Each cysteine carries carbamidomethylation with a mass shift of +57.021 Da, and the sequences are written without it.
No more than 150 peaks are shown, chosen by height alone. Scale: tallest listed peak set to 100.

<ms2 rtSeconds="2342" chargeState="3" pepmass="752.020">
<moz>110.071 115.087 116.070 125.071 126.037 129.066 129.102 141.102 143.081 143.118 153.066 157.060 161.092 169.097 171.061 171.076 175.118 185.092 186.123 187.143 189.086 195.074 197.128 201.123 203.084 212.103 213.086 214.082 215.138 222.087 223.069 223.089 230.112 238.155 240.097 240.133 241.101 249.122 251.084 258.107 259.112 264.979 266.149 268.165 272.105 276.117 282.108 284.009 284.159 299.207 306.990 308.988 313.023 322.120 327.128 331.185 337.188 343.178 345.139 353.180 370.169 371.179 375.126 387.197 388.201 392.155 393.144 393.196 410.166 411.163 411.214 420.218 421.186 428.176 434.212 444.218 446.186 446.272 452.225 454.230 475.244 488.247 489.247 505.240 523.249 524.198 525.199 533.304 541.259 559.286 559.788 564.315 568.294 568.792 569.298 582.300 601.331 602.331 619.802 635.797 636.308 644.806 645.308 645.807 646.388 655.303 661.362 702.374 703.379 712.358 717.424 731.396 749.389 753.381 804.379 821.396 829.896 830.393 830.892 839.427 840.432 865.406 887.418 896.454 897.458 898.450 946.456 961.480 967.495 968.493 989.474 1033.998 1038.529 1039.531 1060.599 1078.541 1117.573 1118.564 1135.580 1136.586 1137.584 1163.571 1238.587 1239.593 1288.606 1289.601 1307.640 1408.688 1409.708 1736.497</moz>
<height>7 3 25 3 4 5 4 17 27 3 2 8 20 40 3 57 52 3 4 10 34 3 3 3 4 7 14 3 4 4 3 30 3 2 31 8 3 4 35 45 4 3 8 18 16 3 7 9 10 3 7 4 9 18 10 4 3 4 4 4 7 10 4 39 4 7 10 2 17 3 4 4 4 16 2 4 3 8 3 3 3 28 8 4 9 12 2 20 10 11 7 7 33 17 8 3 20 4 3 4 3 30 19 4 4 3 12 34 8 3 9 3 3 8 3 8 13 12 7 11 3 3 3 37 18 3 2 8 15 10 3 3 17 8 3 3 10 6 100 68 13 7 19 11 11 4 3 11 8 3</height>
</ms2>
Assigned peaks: 175.12 = y1, 387.20 = y3, 488.25 = y4, 601.33 = y5, 702.37 = y6, 839.43 = y7, 420.22 = y7^2+, 896.45 = y8, 967.50 = y9, 1038.53 = y10, 1135.58 = y11, 568.29 = y11^2+, 370.17 = y3-NH3, 343.18 = y6-NH3^2+, 411.21 = y7-H2O^2+, 475.24 = y9-H2O^2+, 1117.57 = y11-H2O, 559.29 = y11-H2O^2+, 213.09 = b2-H2O, 116.07 = a1, 240.13 = internal-PAA, 258.11 = internal-SST-H2O, 268.17 = internal-PAV, 276.12 = internal-SST, 434.21 = internal-PAAGH, 110.07 = imm. H, 259.11 = internal-SST-H2O isotope, 388.20 = y3 isotope, 489.25 = y4 isotope, 559.79 = y11-H2O^2+ isotope, 568.79 = y11^2+ isotope, 569.30 = y11^2+ 2nd isotope, 602.33 = y5 isotope, 703.38 = y6 isotope, 840.43 = y7 isotope, 897.46 = y8 isotope, 968.49 = y9 isotope, 1039.53 = y10 isotope, 1136.59 = y11 isotope, 1137.58 = y11 2nd isotope
Top hit: [+42.0106]-TSSTLCPAVCPAAGHTLTPDR
Certainty: 99%
Molecular formula: C93H152N28O33S2 | Calculated mass: 2253.0518 Da | Explained intensity: 44% | Backbone bonds with an ion: 10 of 20 | Protein match: Guanine nucleotide exchange factor for Rab-3A (RAB3IL1, Q8TBN0) | Position in protein: 195-215 | Taxon: Homo sapiens

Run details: Sample origin: Homo sapiens. For these spectra the fragmentation method was HCD.